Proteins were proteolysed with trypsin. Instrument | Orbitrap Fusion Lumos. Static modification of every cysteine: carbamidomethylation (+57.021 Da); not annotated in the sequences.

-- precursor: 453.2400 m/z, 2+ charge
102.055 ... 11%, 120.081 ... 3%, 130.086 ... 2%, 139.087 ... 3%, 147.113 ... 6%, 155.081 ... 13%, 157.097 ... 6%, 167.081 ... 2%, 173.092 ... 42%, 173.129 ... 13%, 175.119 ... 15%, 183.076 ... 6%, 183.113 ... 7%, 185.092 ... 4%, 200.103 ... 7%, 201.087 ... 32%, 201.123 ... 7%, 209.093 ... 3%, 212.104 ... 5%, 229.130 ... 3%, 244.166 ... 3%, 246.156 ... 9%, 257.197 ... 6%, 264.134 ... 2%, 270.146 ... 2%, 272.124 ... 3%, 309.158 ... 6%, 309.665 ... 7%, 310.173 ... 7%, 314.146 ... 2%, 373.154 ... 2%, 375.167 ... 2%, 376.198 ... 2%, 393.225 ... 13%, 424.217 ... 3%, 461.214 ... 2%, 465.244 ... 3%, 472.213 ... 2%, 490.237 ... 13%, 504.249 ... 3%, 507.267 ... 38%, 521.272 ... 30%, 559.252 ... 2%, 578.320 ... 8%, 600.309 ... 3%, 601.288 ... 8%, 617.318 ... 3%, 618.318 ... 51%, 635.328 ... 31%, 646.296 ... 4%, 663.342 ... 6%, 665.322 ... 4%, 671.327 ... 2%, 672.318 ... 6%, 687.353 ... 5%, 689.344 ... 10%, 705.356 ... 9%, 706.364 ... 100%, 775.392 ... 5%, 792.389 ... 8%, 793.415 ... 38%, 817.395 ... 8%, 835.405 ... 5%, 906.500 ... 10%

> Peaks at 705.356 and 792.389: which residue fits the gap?
Observed 87.033, residue mass 87.032, matched to serine (S).

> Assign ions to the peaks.
147.113 -> y1 +K; 310.173 -> y2 +Y; 424.217 -> y3 +N; 521.272 -> y4 +P; 618.318 -> y5 +P; 309.665 -> y5^2; 705.356 -> y6 +S; 792.389 -> y7 +S; 201.123 -> b2 +LS; 130.086 -> y1-NH3; 504.249 -> y4-NH3; 601.288 -> y5-NH3; 687.353 -> y6-H2O; 183.113 -> b2-H2O; 270.146 -> b3-H2O; 173.129 -> a2; 375.167 -> int. PNY

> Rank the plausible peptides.
LSSPPNYK (secure, 99%)
Likely co-fragmented peptide: AEAQNFAR, 2+, precursor 453.73. Ions: 175.119 -> y1; 201.087 -> b2; 246.156 -> y2; 272.124 -> b3; 393.225 -> y3; 507.267 -> y4; 635.328 -> y5; 706.364 -> y6; 835.405 -> y7